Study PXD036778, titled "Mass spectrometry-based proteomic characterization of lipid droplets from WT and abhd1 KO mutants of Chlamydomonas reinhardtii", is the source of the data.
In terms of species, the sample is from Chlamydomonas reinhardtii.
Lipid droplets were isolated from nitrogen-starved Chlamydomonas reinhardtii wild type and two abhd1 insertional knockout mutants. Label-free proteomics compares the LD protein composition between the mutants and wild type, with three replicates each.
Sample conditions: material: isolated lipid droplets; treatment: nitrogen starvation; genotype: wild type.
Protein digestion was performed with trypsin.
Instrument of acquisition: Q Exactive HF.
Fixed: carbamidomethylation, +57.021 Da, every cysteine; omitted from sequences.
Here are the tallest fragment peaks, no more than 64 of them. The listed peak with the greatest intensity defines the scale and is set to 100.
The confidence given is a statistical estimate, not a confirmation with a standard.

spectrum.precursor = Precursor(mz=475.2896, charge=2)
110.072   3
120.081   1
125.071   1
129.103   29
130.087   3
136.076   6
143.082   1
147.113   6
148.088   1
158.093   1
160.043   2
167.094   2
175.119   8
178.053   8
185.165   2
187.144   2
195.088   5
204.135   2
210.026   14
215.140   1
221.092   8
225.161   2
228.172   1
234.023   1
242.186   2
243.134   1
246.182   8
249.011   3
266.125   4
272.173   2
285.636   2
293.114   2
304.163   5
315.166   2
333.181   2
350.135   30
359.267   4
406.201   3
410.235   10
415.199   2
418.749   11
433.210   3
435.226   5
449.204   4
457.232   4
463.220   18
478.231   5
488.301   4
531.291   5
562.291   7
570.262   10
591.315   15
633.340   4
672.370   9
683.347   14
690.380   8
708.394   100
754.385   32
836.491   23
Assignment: LKGYEIVK
Match confidence: confident, 99%
Alternative assignments: nothing close
Explained intensity: 63%
Bond coverage: 5 of 7
Protein match: Long-chain-fatty-acid--CoA ligase (CHLRE_13g566650v5, A0A2K3CZB0)
Position in protein: 627-634
Taxon: Chlamydomonas reinhardtii
Precursor neutral mass: 948.565 Da
Ion assignments: 708.39 [y6], 350.14 [internal GYE], 129.10 [y1-H2O], 836.49 [y7], 463.22 [internal GYEI], 591.32 [b5], 418.75 [y7²⁺], 410.24 [y7-NH3²⁺], 690.38 [y6-H2O], 246.18 [y2], 221.09 [internal GY], 147.11 [y1], 136.08 [imm(Y)], 478.23 [internal KGYE], 359.27 [y3], 130.09 [y1-NH3], 406.20 [internal YEI], 293.11 [internal YE], 242.19 [b2], 225.16 [b2-NH3], 243.13 [internal EI], 215.14 [internal EI-CO], 228.17 [y2-H2O]